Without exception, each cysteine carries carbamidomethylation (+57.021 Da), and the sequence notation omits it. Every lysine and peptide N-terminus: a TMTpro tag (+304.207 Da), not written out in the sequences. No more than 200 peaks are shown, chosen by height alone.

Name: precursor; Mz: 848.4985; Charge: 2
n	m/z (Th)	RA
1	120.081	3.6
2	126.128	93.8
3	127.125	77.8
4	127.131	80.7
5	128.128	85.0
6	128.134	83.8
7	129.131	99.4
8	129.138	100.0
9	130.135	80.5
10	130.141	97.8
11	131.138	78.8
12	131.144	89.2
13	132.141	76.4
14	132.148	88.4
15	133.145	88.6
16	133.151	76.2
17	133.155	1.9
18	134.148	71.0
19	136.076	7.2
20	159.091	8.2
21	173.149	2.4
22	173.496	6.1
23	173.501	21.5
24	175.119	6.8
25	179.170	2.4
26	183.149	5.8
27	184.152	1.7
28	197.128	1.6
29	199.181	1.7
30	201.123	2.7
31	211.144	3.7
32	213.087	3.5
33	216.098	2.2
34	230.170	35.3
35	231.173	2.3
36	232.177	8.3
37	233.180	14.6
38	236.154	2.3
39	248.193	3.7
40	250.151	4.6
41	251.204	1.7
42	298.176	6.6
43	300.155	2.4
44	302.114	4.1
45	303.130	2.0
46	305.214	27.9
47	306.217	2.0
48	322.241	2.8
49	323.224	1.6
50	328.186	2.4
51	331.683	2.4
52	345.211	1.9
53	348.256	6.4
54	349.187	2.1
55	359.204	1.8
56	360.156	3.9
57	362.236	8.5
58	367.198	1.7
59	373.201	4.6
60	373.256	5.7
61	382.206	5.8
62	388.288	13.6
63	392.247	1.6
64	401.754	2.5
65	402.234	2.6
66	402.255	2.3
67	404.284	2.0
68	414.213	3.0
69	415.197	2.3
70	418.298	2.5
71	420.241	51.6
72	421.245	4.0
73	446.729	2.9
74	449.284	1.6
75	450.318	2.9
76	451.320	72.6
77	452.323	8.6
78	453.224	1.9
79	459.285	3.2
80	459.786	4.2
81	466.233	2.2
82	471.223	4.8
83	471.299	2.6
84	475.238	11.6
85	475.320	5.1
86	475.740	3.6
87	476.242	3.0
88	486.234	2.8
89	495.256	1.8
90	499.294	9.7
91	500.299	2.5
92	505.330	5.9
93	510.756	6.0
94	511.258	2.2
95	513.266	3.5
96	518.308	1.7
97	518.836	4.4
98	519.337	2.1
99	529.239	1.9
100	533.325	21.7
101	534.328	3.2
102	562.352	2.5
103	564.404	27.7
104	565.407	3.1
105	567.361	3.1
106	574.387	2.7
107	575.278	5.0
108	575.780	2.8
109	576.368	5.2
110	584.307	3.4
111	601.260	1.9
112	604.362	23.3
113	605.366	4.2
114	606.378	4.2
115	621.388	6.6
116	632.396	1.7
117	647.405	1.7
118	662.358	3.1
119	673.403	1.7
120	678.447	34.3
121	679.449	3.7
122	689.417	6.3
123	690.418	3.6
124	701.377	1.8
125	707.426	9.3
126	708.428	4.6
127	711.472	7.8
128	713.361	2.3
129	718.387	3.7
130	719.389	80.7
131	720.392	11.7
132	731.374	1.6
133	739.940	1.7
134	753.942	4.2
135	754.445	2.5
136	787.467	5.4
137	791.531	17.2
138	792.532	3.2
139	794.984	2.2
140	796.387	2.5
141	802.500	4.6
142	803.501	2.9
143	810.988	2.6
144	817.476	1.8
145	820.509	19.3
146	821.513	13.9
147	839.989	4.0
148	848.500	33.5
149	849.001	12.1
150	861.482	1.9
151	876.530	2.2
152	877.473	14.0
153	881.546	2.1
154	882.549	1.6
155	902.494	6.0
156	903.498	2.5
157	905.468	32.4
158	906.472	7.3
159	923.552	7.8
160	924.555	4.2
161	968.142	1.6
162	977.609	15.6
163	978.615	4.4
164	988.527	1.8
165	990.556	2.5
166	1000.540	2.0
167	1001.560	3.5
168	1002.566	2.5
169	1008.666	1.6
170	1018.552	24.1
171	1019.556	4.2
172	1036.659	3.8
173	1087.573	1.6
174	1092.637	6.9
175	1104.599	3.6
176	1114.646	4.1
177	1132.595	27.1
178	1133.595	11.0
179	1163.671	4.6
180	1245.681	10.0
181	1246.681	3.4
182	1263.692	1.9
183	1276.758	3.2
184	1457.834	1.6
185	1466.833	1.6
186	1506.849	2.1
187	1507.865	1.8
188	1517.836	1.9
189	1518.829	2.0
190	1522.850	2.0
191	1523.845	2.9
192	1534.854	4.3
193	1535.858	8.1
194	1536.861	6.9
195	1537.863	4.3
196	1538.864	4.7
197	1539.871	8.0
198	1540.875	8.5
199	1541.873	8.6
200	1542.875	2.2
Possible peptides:
  DLADWLNIK, secure
Modifications: only the fixed ones | Calculated monoisotopic mass: 1694.9853 Da | Precursor mass error: -1.7 ppm | Protein: Activating signal cointegrator 1 complex subunit 3 (Ascc3, F1LPQ2) | Organism: Rattus norvegicus | Observed mass: 1694.982 Da | Stretches of unproven order: none
Identified fragments: 451.320: y1; 564.404: y2; 678.447: y3; 791.531: y4; 977.609: y5; 1092.637: y6; 1163.671: y7; 1276.758: y8; 420.241: b1; 533.325: b2; 604.362: b3; 719.389: b4; 905.468: b5; 1018.552: b6; 1132.595: b7; 1245.681: b8; 701.377: b4-18; 1000.540: b6-18; 392.247: a1; 505.330: a2; 576.368: a3; 877.473: a5; 990.556: a6; 1104.599: a7; 839.989: p-17^2+; 848.500: p^2+; 300.155: int. LAD; 302.114: int. DW; 414.213: int. WLN; 415.197: int. DWL; 486.234: int. LADW; 529.239: int. DWLN; 159.091: imm(W); 305.214: whole tag; 126.128: tag reporter; 127.125: tag reporter; 127.131: tag reporter; 128.128: tag reporter; 128.134: tag reporter; 129.131: tag reporter; 129.138: tag reporter; 130.135: tag reporter; 130.141: tag reporter; 131.138: tag reporter; 131.144: tag reporter; 132.141: tag reporter; 132.148: tag reporter; 133.145: tag reporter; 133.151: tag reporter; 133.155: tag reporter; 134.148: tag reporter; 306.217: whole tag 13C; 421.245: b1 13C; 452.323: y1 13C; 534.328: b2 13C; 565.407: y2 13C; 605.366: b3 13C; 679.449: y3 13C; 720.392: b4 13C; 792.532: y4 13C; 849.001: p^2+ 13C; 906.472: b5 13C; 978.615: y5 13C; 1019.556: b6 13C; 1133.595: b7 13C; 1246.681: b8 13C
Likely co-fragmented peptide: GIEKPPFELPDFIK, charge 3, m/z 848.17; its peaks: 475.320: b2; 711.472: y3; 923.552: y5; 1036.659: b4; 1506.849: y10

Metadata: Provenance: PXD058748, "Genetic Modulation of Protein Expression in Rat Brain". The sample material stems from Rattus norvegicus. Conditions of this sample: material: whole brain. Proteins were digested with trypsin. Data were collected with HCD fragmentation on Orbitrap Fusion.